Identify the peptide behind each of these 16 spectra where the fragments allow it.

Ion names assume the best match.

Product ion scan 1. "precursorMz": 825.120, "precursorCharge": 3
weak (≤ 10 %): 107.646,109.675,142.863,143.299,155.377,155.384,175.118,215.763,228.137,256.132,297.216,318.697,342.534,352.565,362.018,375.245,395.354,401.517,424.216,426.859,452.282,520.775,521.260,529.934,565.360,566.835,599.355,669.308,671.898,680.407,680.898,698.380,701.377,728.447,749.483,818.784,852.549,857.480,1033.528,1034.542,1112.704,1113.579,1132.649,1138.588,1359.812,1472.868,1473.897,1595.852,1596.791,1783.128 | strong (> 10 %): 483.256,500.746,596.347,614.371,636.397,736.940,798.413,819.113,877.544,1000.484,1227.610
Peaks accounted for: 175.118 [y1], 1000.484 [y8], 500.746 [y8^2], 1113.579 [y9], 1227.610 [y10], 798.413 [y14^2], 452.282 [b1], 565.360 [b2], 636.397 [b3], 749.483 [b4], 877.544 [b5], 1132.649 [b8], 1359.812 [b10], 1472.868 [b11], 818.784 [precursor-H2O^3], 819.113 [precursor-NH3^3], 483.256 [internal PGTLN]
Peptide: [iTRAQ8plex]-FIALQPGTLNIPSFELHDR via the M+1 peak, probability 99%
Molecular formula: C107[13C]7H178N29[15N]O31
Matched intensity: 62%
Protein's organism: Phaeodactylum tricornutum

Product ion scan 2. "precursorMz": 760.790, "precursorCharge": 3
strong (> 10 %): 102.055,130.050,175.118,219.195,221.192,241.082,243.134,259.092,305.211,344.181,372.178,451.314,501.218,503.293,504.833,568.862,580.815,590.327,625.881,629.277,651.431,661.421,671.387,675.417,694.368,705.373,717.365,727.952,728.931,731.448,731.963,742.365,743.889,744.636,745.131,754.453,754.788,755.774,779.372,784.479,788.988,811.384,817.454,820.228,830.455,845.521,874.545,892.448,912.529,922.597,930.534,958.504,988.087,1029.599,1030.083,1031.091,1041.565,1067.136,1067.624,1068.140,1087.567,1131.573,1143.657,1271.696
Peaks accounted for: 175.118 [y1], 590.327 [y6], 817.454 [y8], 930.534 [y9], 1029.599 [y10], 1143.657 [y11], 1271.696 [y13], 504.833 [b4^2], 568.862 [b6^2], 625.881 [b7^2], 675.417 [b8^2], 731.963 [b9^2], 788.988 [b10^2], 845.521 [b11^2], 912.529 [y9-H2O], 754.453 [precursor-H2O^3], 754.788 [precursor-NH3^3], 305.211 [intact tag]
Peptide: [iTRAQ8plex]-SK[iTRAQ8plex]ALGANVLNIGSAVTR via the M+1 peak, probability 99%
Molecular formula: C85[13C]14H175N29[15N]2O29
Matched intensity: 39%
Protein's organism: Phaeodactylum tricornutum

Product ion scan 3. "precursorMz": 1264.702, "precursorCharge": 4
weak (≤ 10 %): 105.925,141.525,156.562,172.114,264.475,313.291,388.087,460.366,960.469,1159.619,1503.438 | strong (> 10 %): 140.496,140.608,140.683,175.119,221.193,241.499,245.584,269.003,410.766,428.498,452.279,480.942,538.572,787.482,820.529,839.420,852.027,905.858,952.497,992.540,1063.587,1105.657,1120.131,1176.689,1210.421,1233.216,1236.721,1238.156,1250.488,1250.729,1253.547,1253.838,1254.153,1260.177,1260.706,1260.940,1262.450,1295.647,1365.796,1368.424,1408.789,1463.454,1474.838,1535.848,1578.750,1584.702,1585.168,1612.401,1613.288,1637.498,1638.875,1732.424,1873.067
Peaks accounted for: 175.119 [y1], 820.529 [y4], 410.766 [y4^2], 1105.657 [y7], 1474.838 [y10], 787.482 [y11^2], 1238.156 [y19^2], 1408.789 [y22^2], 1368.424 [y31^3], 452.279 [b1], 839.420 [b5], 952.497 [b6], 1063.587 [b14^2], 1120.131 [b15^2], 1176.689 [b16^2], 1233.216 [b17^2], 1732.424 [b26-H2O^2], 1260.177 [precursor-NH3^4]
Peptide: [iTRAQ8plex]-FSEGNLPPIYSAIK[iTRAQ8plex]IILDDNTETIVEVQQLLGDNK[iTRAQ8plex]VR via the M+1 peak, probability 70% or [iTRAQ8plex]-FSEGNLPPIYSAIK[iTRAQ8plex]IILDDN[Deamidated]TETIVEVQQLLGDNK[iTRAQ8plex]VR, probability 15%
Protein's organism: Phaeodactylum tricornutum

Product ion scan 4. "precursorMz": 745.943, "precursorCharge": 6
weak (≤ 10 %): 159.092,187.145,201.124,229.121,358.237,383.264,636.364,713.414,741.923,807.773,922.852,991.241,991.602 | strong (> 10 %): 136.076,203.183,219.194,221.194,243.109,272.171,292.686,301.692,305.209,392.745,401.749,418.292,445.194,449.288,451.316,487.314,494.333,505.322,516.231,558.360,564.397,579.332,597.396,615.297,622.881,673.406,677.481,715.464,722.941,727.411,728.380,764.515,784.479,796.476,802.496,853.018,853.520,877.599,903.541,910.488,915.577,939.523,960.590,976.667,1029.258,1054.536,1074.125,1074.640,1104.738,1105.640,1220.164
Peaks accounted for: 272.171 [y2], 494.333 [y6^2], 558.360 [y7^2], 622.881 [y8^2], 673.406 [y9^2], 722.941 [y10^2], 796.476 [y11^2], 853.018 [y12^2], 903.541 [y13^2], 1029.258 [y21^3], 418.292 [b1], 505.322 [b2], 715.464 [b4], 802.496 [b5], 915.577 [b6], 487.314 [b2-H2O], 784.479 [b5-H2O], 201.124 [internal IS], 243.109 [internal NQ], 136.076 [imm. Y], 305.209 [intact tag], 853.520 [y12^2 iso1]
Peptide: [iTRAQ8plex]-LSPISLNQNIDYK[iTRAQ8plex]DIDLLTLFVTEQGK[iTRAQ8plex]ILPR via the M+1 peak, probability 75% or [iTRAQ8plex]-LSPISLNQN[Deamidated]IDYK[iTRAQ8plex]DIDLLTLFVTEQGK[iTRAQ8plex]ILPR, probability 15% or [iTRAQ8plex]-LSPISLN[Deamidated]QNIDYK[iTRAQ8plex]DIDLLTLFVTEQGK[iTRAQ8plex]ILPR, probability 5%
Protein's organism: Phaeodactylum tricornutum

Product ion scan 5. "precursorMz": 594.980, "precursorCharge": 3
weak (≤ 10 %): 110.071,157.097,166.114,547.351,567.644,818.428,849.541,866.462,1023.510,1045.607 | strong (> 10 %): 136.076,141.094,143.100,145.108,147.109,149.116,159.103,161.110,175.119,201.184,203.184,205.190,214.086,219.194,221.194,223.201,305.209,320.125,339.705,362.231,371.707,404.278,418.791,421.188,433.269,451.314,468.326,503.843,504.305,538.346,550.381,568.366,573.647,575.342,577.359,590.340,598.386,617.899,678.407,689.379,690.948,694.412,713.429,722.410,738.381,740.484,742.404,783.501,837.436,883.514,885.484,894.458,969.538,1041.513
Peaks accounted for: 451.314 [y1], 538.346 [y2], 742.404 [y4], 371.707 [y4^2], 362.231 [b1], 433.269 [b2], 504.305 [b3], 575.342 [b4], 722.410 [b5], 837.436 [b6], 894.458 [b7], 577.359 [y3-H2O], 678.407 [y4-CH4SO], 339.705 [y4-CH4SO^2], 1023.510 [b8-H2O], 547.351 [a4], 694.412 [a5], 866.462 [a7], 573.647 [precursor-CH4SO^3], 320.125 [internal FN[Deamidated]G], 305.209 [intact tag]
Peptide: [iTRAQ8plex]-GAAAFN[Deamidated]GFM[Oxidation]GSK[iTRAQ8plex], probability 99%
Molecular formula: C65[13C]14H123N19[15N]2O23S
Matched intensity: 45%
Protein's organism: Phaeodactylum tricornutum

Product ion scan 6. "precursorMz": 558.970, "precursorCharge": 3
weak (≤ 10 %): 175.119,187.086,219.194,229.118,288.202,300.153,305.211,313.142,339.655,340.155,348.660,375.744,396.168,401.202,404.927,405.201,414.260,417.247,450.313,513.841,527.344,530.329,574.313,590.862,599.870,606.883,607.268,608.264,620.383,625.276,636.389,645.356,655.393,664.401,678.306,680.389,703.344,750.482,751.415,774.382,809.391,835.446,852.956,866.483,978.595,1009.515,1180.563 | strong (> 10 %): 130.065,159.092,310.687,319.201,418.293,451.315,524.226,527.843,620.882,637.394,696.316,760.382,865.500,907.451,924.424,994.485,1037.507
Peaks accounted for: 175.119 [y1], 574.313 [y4], 703.344 [y5], 774.382 [y6], 680.389 [b3], 751.415 [b4], 305.211 [intact tag]
Peptide: [iTRAQ8plex]-FVEAFAEYVHR via the M+3 peak, probability 50%

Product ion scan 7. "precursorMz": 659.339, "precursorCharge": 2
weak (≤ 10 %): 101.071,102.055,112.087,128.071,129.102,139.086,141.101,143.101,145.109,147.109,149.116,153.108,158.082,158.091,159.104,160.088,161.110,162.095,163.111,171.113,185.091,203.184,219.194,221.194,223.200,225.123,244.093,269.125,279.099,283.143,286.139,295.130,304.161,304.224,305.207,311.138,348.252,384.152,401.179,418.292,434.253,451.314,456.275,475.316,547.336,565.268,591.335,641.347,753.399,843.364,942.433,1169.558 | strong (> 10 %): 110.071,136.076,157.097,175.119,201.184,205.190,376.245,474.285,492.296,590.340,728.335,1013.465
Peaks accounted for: 175.119 [y1], 304.161 [y2], 565.268 [y4], 283.143 [y4^2], 728.335 [y5], 843.364 [y6], 942.433 [y7], 376.245 [b1], 475.316 [b2], 590.340 [b3], 753.399 [b4], 158.091 [y1-NH3], 401.179 [y3-NH3], 348.252 [a1], 112.087 [imm. R-NH3], 136.076 [imm. Y]
Peptide: [iTRAQ8plex]-AVDYFNQ[Deamidated]R, probability 99%
Molecular formula: C52[13C]7H88N15[15N]O18
Matched intensity: 27%

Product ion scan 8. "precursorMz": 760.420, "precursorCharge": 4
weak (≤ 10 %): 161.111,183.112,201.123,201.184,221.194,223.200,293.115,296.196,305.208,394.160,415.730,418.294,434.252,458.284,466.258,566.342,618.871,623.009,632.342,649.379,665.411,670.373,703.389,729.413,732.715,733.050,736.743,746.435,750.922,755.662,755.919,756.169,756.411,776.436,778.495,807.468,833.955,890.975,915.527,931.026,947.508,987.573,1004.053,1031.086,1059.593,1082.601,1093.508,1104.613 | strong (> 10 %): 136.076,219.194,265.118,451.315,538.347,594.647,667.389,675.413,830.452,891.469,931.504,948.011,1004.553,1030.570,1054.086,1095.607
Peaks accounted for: 451.315 [y1], 538.347 [y2], 667.389 [y3], 830.452 [y4], 415.730 [y4^2], 931.504 [y5], 466.258 [y5^2], 1030.570 [y6], 434.252 [b1], 618.871 [b6^2], 675.413 [b7^2], 776.436 [b9^2], 833.955 [b10^2], 891.469 [b11^2], 948.011 [b12^2], 1004.553 [b13^2], 1054.086 [b14^2], 1104.613 [b15^2], 649.379 [y3-H2O], 1095.607 [b15-H2O^2], 755.662 [precursor-H2O^4], 755.919 [precursor-NH3^4], 183.112 [internal LS-H2O], 201.123 [internal LS], 265.118 [internal TY], 394.160 [internal TYE], 136.076 [imm. Y], 756.169 [precursor-NH3^4 iso1]
Peptide: [iTRAQ8plex]-EAALDK[iTRAQ8plex]LSDDDIIVTYESK[iTRAQ8plex] via the M+1 peak, probability 99%
Molecular formula: C113[13C]21H221N30[15N]3O45
Matched intensity: 75%
Protein's organism: Phaeodactylum tricornutum

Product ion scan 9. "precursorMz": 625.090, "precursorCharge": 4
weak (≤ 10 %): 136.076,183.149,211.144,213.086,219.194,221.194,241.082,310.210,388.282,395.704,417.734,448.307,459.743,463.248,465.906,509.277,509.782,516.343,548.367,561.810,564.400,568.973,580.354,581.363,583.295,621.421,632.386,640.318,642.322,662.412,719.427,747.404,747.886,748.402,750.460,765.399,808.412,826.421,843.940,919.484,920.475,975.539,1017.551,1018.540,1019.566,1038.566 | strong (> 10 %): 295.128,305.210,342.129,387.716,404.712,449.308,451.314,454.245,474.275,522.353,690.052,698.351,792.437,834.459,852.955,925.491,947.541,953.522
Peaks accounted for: 451.314 [y1], 548.367 [y2], 662.412 [y3], 719.427 [y4], 834.459 [y5], 417.734 [y5^2], 1038.566 [y7], 1017.551 [b6], 509.277 [b6^2], 305.210 [intact tag], 509.782 [b6^2 iso1]
Peptide: [iTRAQ8plex]-SLDHM[Oxidation]LRDIGFGDGNPK[iTRAQ8plex] via the M+1 peak, probability 35% or [iTRAQ8plex]-M[Oxidation]TATTVASSSQYLALAEK[iTRAQ8plex] via the M+1 peak, probability 10%

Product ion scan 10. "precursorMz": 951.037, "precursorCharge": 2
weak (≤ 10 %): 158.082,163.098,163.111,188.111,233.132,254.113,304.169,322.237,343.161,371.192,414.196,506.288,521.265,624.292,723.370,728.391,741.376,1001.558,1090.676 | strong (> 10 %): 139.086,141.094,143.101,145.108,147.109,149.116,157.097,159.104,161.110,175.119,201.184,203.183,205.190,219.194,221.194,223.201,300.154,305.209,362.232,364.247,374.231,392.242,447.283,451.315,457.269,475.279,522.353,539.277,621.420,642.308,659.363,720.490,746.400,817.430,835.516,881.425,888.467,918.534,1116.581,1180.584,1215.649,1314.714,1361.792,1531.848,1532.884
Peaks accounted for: 451.315 [y1], 522.353 [y2], 621.420 [y3], 720.490 [y4], 835.516 [y5], 1090.676 [y8], 1361.792 [y11], 392.242 [b1], 539.277 [b2], 723.370 [b4], 881.425 [b6], 1180.584 [b9], 746.400 [y12-NH3^2], 475.279 [b2-CH4SO], 521.265 [b2-H2O], 659.363 [b4-CH4SO], 817.430 [b6-CH4SO], 888.467 [b7-CH4SO], 1001.558 [b8-CH4SO], 1116.581 [b9-CH4SO], 1215.649 [b10-CH4SO], 1314.714 [b11-CH4SO], 364.247 [a1], 918.534 [precursor-CH4SO^2], 300.154 [internal ALD], 343.161 [internal PSSA], 371.192 [internal AALD], 414.196 [internal PSSAA], 305.209 [intact tag]
Peptide: [iTRAQ8plex]-SM[Oxidation]PSSAALDVVAK[iTRAQ8plex] via the M+1 peak, probability 99%
Molecular formula: C68[13C]14H142N20[15N]2O26S
Matched intensity: 49%
Protein's organism: Phaeodactylum tricornutum

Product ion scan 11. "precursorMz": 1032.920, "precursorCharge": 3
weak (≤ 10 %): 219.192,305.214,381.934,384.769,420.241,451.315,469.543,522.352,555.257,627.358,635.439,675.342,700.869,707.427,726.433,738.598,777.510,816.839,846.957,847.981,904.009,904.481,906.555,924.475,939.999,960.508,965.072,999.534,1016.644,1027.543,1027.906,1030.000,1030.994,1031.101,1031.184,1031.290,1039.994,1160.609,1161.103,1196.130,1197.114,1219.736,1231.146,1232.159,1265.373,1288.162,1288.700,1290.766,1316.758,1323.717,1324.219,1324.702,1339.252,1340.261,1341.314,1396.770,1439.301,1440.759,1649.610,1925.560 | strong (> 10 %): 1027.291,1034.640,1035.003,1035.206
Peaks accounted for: 451.315 [y1], 522.352 [y2], 635.439 [y3], 777.510 [y5], 906.555 [y6], 1219.736 [y9], 1290.766 [y10], 1339.252 [y21^2], 420.241 [b1], 846.957 [b11^2], 904.009 [b12^2], 1160.609 [b17^2], 1196.130 [b18^2], 1323.717 [b21^2], 305.214 [intact tag], 1161.103 [b17^2 iso1], 1324.219 [b21^2 iso1]
Peptide: [iTRAQ8plex]-N[Deamidated]GEK[iTRAQ8plex]VDVVNGANAEAIEAAIAK[iTRAQ8plex], probability 90%
Molecular formula: C113[13C]21H226N35[15N]3O44
Matched intensity: 18%
Protein's organism: Phaeodactylum tricornutum

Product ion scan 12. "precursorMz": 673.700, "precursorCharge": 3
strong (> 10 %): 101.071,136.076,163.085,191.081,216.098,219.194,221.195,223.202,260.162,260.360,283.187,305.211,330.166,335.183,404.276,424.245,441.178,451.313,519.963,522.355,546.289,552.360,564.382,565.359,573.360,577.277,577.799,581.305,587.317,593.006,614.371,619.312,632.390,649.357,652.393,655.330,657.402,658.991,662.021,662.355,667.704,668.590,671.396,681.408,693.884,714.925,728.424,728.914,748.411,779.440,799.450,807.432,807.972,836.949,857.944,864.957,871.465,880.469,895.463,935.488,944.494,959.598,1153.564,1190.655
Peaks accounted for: 260.162 [y2], 404.276 [b1], 632.390 [b3], 671.396 [b6^2], 728.914 [b7^2], 779.440 [b8^2], 836.949 [b9^2], 880.469 [b10^2], 944.494 [b11^2], 330.166 [y3-NH3], 614.371 [b3-H2O], 871.465 [b10-H2O^2], 935.488 [b11-H2O^2], 667.704 [precursor-H2O^3], 101.071 [imm. Q], 136.076 [imm. Y], 305.211 [intact tag]
Peptide: [iTRAQ8plex]-VLDYNK[iTRAQ8plex]N[Deamidated]TDSQL, probability 80% or [iTRAQ8plex]-VLDYN[Deamidated]K[iTRAQ8plex]NTDSQL, probability 15%
Protein's organism: Phaeodactylum tricornutum

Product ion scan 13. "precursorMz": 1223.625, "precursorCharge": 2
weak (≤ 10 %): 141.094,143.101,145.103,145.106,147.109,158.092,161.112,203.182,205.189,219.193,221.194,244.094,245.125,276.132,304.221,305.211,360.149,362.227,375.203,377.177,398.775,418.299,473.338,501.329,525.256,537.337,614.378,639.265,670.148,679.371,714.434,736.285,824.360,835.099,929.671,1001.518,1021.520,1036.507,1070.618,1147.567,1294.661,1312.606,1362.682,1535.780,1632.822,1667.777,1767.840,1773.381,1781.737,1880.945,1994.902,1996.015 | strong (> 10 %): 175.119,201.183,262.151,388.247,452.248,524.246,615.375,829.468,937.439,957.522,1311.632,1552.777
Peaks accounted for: 175.119 [y1], 262.151 [y2], 377.177 [y3], 524.246 [y4], 639.265 [y5], 824.360 [y7], 937.439 [y8], 1036.507 [y9], 1311.632 [y11], 1552.777 [y13], 452.248 [b1], 679.371 [b3], 1021.520 [b6], 158.092 [y1-NH3], 245.125 [y2-NH3], 360.149 [y3-NH3], 736.285 [y6-NH3], 615.375 [b3-CH4SO], 829.468 [b5-CH4SO], 1070.618 [b7-CH4SO], 537.337 [a2], 244.094 [internal DQ], 276.132 [internal FQ], 375.203 [internal FQV], 305.211 [intact tag]
Peptide: [iTRAQ8plex]-M[Oxidation]LNVDQIFQVLANDFDSR via the M+1 peak, probability 99%
Molecular formula: C100[13C]7H169N28[15N]O34S
Matched intensity: 60%
Protein's organism: Phaeodactylum tricornutum

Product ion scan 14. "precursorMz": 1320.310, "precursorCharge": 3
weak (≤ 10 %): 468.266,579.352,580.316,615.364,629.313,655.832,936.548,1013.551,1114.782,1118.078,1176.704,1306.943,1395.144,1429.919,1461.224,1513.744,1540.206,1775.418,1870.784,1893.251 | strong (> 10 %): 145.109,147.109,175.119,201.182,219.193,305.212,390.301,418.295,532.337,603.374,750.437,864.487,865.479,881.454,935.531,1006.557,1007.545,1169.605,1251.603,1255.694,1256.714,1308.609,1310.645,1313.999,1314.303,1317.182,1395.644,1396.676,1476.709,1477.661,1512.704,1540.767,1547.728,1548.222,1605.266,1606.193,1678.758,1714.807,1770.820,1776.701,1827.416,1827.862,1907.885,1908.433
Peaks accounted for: 175.119 [y1], 580.316 [y4], 881.454 [y7], 1308.609 [y11], 1251.603 [y21^2], 1395.144 [y24^2], 1476.709 [y25^2], 1547.728 [y27^2], 1770.820 [y31^2], 418.295 [b1], 532.337 [b2], 603.374 [b3], 750.437 [b4], 864.487 [b5], 935.531 [b6], 1006.557 [b7], 1169.605 [b8], 1827.862 [b30^2], 1310.645 [b10-NH3], 390.301 [a1], 1313.999 [precursor-H2O^3], 1314.303 [precursor-NH3^3], 305.212 [intact tag], 1395.644 [y24^2 iso1], 1548.222 [y27^2 iso1]
Peptide: [iTRAQ8plex]-INAFNAAYGTESC[Carbamidomethyl]VMSFIVNRPSNEPGFYLER via the M+1 peak, probability 85%
Molecular formula: C169[13C]7H265N46[15N]O53S2
Matched intensity: 59%
Protein's organism: Phaeodactylum tricornutum

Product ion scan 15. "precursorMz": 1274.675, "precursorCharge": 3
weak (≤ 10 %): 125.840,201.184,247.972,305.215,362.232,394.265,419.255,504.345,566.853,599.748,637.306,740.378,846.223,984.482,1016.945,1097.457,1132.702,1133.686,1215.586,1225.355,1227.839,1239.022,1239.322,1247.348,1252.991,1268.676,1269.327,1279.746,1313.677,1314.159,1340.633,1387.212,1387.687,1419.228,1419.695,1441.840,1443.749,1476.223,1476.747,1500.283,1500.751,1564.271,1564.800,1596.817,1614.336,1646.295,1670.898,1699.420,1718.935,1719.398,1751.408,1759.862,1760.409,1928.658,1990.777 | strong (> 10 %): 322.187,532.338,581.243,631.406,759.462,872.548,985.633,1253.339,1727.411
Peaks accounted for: 322.187 [y2], 740.378 [y6], 1340.633 [y12], 1215.586 [y22^2], 362.232 [b1], 419.255 [b2], 532.338 [b3], 631.406 [b4], 759.462 [b5], 872.548 [b6], 985.633 [b7], 1132.702 [b8], 504.345 [a3], 1253.339 [precursor-CH4SO^3], 1268.676 [precursor-H2O^3]
Peptide: [iTRAQ8plex]-GGLVQLLFFIGVLESSVM[Oxidation]RDLTGEAEFVGDFR, probability 90%
Molecular formula: C167[13C]7H273N42[15N]O51S
Matched intensity: 54%
Cleavage: one end was not made by the enzyme

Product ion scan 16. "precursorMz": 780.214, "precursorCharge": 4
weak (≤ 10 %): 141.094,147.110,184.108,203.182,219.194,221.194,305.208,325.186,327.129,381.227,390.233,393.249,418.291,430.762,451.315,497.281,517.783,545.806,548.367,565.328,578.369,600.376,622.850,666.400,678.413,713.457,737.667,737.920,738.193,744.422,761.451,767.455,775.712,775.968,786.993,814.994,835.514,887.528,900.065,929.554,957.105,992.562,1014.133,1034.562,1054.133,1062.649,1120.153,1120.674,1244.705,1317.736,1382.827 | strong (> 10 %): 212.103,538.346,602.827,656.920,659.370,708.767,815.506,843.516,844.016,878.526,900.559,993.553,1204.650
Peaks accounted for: 451.315 [y1], 538.346 [y2], 666.400 [y3], 767.455 [y4], 600.376 [y5^2], 656.920 [y6^2], 713.457 [y7^2], 786.993 [y8^2], 815.506 [y9^2], 844.016 [y10^2], 900.559 [y11^2], 957.105 [y12^2], 1014.133 [y13^2], 1062.649 [y14^2], 708.767 [y14^3], 1120.153 [y15^2], 418.291 [b1], 565.328 [b2], 678.413 [b3], 878.526 [b5], 993.553 [b6], 1204.650 [b8], 1317.736 [b9], 835.514 [y10-NH3^2], 1054.133 [y14-NH3^2], 761.451 [b4-H2O], 929.554 [b6-CH4SO], 775.712 [precursor-NH3^4], 184.108 [internal PN-CO], 212.103 [internal PN], 325.186 [internal PNL], 327.129 [internal DPN], 305.208 [intact tag], 775.968 [precursor-NH3^4 iso1]
Peptide: [iTRAQ8plex]-LM[Oxidation]ITVDPNLIGGFLIK[iTRAQ8plex]TQSK[iTRAQ8plex] via the M+1 peak, probability 99%
Molecular formula: C121[13C]21H242N33[15N]3O38S
Matched intensity: 72%
Protein's organism: Phaeodactylum tricornutum

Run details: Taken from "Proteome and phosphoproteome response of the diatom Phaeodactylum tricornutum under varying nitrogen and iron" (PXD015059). Material from Phaeodactylum tricornutum was analysed. The protease used was trypsin. MS used: LTQ Orbitrap Velos.